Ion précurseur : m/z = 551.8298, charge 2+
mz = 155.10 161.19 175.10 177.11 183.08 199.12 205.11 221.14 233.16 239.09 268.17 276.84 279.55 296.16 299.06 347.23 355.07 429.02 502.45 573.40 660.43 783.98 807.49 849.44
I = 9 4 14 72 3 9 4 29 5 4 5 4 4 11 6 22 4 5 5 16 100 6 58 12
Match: [Gln->pyro-Glu]-QAIFSLLSLK, 0.99
Formula: C53H87N11O14 | Precursor error: +1.5 ppm | Cleavages seen: 5 of 9 | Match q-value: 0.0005
Peak identities: 347.23 [y3+], 573.40 [y5+], 660.43 [y6+], 807.49 [y7+], 183.08 [b2+], 296.16 [b3+], 268.17 [a3+]

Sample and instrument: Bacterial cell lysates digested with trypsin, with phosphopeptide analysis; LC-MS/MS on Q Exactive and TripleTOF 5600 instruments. Sample conditions: organism: Helicobacter pylori. Digestion protease: trypsin.